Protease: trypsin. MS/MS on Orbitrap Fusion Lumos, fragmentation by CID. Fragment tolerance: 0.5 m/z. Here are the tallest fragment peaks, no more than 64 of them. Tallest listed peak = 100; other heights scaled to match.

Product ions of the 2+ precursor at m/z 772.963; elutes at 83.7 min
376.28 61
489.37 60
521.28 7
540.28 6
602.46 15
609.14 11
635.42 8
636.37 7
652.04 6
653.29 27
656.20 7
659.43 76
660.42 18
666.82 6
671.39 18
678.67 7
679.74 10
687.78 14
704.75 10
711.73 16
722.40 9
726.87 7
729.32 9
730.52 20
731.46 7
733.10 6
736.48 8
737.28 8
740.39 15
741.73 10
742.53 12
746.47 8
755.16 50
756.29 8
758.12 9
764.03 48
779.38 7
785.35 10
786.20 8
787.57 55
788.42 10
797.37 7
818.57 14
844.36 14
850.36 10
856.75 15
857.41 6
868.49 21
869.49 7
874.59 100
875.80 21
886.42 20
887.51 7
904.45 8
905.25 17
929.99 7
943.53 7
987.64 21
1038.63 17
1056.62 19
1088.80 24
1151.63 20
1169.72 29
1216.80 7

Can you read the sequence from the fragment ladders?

The precursor at m/z 772.963, charge 2+, has a neutral mass of 1543.911 Da.

Series: y; read from: C-terminus; start: water plus a proton (19.018):
y1 376.28: +357.26 = K(+229.16)
y2 489.37: +113.09 = L/I
y3 602.46: +113.09 = L/I
y4 659.43: +56.97 = G
y5 730.52: +71.09 = A
y6 787.57: +57.05 = G
y7 874.59: +87.02 = S
y8 987.64: +113.05 = L/I
y9 1088.80: +101.16 = T
y10 1216.80: +128.00 = Q
Delta (MH+ - last y): 328.12 = unidentified residues

b series, N-terminal end first, starting from the mass of a proton (1.007):
b ion 671.39: +670.38 = unidentified residues
b ion 886.42: +215.03 = a gap (could be N + T, or Q + S, in either order)
b ion 943.53: +57.11 = G
b ion 1056.62: +113.09 = L/I
b ion 1169.72: +113.10 = L/I
Difference between MH+ less water and the last b ion: 357.19 = K(+229.16)

Reading, N- to C-terminus: [328.12 Da]QTLSGAGLLK[+229.1629] (unresolved stretches are given as masses). L stands for leucine or isoleucine, which have the same mass.

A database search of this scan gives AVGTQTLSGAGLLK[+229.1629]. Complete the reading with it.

The gap of 328.12 is AVGT, calculated 328.175.
Calculated mass 1543.914 Da; observed 1543.911 Da.

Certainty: very high, 99%
Explained peaks:
mz,ion
376.28,y1
489.37,y2
602.46,y3
659.43,y4
730.52,y5
787.57,y6
874.59,y7
987.64,y8
1088.80,y9
1216.80,y10
609.14,y10^2
671.39,b7
886.42,b10
943.53,b11
1056.62,b12
1169.72,b13
540.28,b6-H2O
653.29,b7-H2O
740.39,b8-H2O
797.37,b9-H2O
868.49,b10-H2O
1038.63,b12-H2O
1151.63,b13-H2O
764.03,precursor-H2O^2
660.42,y4+i
731.46,y5+i
788.42,y6+i
887.51,b10+i